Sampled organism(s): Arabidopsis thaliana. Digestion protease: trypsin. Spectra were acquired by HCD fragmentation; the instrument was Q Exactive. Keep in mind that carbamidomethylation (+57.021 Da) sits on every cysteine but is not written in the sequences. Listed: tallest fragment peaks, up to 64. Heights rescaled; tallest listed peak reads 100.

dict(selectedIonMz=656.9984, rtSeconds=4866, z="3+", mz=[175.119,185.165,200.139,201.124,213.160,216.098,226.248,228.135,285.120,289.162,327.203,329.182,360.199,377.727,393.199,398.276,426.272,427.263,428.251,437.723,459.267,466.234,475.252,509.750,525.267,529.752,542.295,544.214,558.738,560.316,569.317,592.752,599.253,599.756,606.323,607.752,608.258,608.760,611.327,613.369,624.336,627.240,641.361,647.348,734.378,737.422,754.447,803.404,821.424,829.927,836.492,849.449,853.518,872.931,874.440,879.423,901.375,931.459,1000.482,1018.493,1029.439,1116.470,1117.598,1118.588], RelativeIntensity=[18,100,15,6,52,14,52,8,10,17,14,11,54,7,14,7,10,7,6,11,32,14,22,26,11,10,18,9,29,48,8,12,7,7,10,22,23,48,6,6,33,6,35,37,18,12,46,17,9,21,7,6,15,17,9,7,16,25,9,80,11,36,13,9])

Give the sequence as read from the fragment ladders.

Precursor at m/z 656.9984 and 3+, hence neutral mass 1967.973 Da.

Reading the y ions from the C-terminus, with water plus a proton (19.018) as the start:
y1 175.119: +156.101 = R
y2 289.162: +114.043 = N
y3 360.199: +71.037 = A
y4 459.267: +99.068 = V
y5 560.316: +101.049 = T
y6 647.348: +87.032 = S
y7 734.378: +87.030 = S
y8 901.375: +166.997 = S(+79.97)
y(n) 1029.439: +128.064 = a mass that would fit Q, or A + G
y(n) 1116.470: +87.031 = S
MH+ - last y ion: 852.51 = unidentified residues

b series, reading in from the N-terminus, initial value a proton (1.007):
b2 213.160: +212.153 = a mass that would fit L/I + V
b(n) 327.203: +114.043 = tentatively N, or G + G
b(n) 426.272: +99.069 = V
b(n) 641.361: +215.089 = a mass that would fit N + T, or Q + S
b(n) 754.447: +113.086 = L/I
b(n) 853.518: +99.071 = V

The steps fix (212.153 Da)(114.043 Da)V(215.089 Da)LVS(128.064 Da)S[Phospho]SSTVANR, where a mass stands for residues that they leave open. Mass does not tell L from I, so L stands for either.

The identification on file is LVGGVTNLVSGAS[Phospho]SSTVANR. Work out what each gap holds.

LV accounts for the 212.153 gap (calc. 212.152).
GG accounts for the 114.043 gap (calc. 114.043).
TN accounts for the 215.089 gap (calc. 215.091).
GA accounts for the 128.064 gap (calc. 128.059).
The peptide's calculated mass is 1967.968 Da.

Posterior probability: 0.98
Peak annotations: 175.119 [y(1)], 185.165 [a(2)], 200.139 [internal NL-CO], 201.124 [internal VT], 213.160 [b(2)], 216.098 [internal TN], 228.135 [internal NL], 289.162 [y(2)], 327.203 [b(4)], 329.182 [internal TNL], 360.199 [y(3)], 398.276 [a(5)], 426.272 [b(5)], 428.251 [internal VTNL], 437.723 [y(9)-H3PO4++], 459.267 [y(4)], 466.234 [y(10)-H3PO4++], 509.750 [y(11)-H3PO4++], 558.738 [y(11)++], 560.316 [y(5)], 599.756 [y(12)-NH3++], 613.369 [a(7)], 624.336 [prec-H3PO4+++], 641.361 [b(7)], 647.348 [y(6)], 734.378 [y(7)], 737.422 [b(8)-NH3], 754.447 [b(8)], 803.404 [y(8)-H3PO4], 829.927 [y(18)-H3PO4++], 836.492 [b(9)-NH3], 853.518 [b(9)], 874.440 [y(9)-H3PO4], 901.375 [y(8)], 931.459 [y(10)-H3PO4], 1018.493 [y(11)-H3PO4], 1029.439 [y(10)], 1116.470 [y(11)]